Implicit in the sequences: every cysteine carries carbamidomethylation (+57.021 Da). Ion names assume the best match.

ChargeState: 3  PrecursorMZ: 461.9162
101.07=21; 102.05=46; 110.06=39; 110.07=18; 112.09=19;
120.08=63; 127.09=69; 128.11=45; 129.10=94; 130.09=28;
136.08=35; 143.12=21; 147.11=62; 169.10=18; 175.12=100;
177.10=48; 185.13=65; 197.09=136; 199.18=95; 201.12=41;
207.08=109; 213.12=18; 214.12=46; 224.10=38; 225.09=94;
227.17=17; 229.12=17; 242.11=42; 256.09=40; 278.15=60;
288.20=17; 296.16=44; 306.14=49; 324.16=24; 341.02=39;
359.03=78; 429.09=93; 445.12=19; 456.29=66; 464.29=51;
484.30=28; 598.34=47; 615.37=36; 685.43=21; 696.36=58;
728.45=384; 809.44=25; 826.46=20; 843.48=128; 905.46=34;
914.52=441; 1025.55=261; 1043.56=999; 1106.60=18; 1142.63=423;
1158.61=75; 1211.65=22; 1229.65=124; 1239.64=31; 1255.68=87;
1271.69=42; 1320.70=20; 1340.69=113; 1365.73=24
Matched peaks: 175.12 y1 +R, 615.37 y5, 728.45 y6 +I, 843.48 y7 +D, 914.52 y8 +A, 1043.56 y9 +E, 1142.63 y10 +V, 1229.65 y11 +S, 242.11 b2 +[Delta:H(2)C(2)]-QS, 484.30 y4-NH3, 598.34 y5-NH3, 826.46 y7-NH3, 1025.55 y9-H2O, 1211.65 y11-H2O, 224.10 b2-H2O, 225.09 b2-NH3, 324.16 b3-NH3, 127.09 a1, 214.12 a2, 201.12 VE-CO internal, 229.12 VE internal, 101.07 immonium Q, 102.05 immonium E, 112.09 immonium R-NH3
Interpretation: [Delta:H(2)C(2)]-QSVEADINGLRR (prob. 0.75); something else (prob. 0.25)

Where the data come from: The material is from Nicotiana benthamiana. Proteolysis: trypsin. Processing: isotope clusters collapsed and converted to charge 1; other peaks left as measured.